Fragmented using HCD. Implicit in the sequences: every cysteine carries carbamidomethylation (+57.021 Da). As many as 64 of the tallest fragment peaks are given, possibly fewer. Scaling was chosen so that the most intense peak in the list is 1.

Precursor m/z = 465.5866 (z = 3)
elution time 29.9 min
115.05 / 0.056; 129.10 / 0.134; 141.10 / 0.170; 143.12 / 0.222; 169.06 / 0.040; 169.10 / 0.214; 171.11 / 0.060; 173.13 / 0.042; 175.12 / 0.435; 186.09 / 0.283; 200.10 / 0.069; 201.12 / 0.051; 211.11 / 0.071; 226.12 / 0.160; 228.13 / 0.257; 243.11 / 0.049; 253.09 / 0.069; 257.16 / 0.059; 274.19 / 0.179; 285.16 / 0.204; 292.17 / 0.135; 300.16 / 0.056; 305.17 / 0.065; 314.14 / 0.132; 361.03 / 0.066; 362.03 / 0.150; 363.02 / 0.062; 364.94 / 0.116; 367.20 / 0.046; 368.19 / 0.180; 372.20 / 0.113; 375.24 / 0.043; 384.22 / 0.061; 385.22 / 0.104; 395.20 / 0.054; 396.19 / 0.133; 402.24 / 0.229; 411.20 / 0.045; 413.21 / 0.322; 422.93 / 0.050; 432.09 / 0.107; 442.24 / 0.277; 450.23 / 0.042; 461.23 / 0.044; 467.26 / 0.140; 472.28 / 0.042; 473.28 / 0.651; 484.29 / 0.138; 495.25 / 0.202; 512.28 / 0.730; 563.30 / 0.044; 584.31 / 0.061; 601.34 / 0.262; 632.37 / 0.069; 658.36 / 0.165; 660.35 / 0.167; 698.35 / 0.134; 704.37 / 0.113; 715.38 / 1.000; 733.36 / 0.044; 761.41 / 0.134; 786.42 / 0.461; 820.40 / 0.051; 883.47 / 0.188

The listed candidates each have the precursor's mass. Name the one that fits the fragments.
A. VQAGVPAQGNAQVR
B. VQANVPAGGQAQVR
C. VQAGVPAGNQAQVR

Option: B; peptide: VQANVPAGGQAQVR. Matched b and y ions: 6 for A, 14 for B and 8 for C.

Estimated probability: 99%
Peak labels: 715.38 y7; 512.28 b5; 473.28 y4; 786.42 y8; 175.12 y1; 413.21 b4; 186.09 internal AN; 442.24 y9(2+); 601.34 y5; 228.13 b2; 402.24 y3; 169.10 internal PA; 285.16 internal ANV; 495.25 b5-NH3; 883.47 y9; 274.19 y2; 141.10 internal PA-CO; 658.36 y6; 226.12 internal PAG; 484.29 a5; 698.35 y7-NH3; 396.19 b4-NH3; 314.14 internal QAN; 385.22 y3-NH3; 211.11 b2-NH3; 200.10 internal QA; 584.31 y12(2+); 257.16 y2-NH3; 115.05 internal GG; 395.20 b4-H2O; 243.11 internal GGQ; 411.20 internal PAGGQ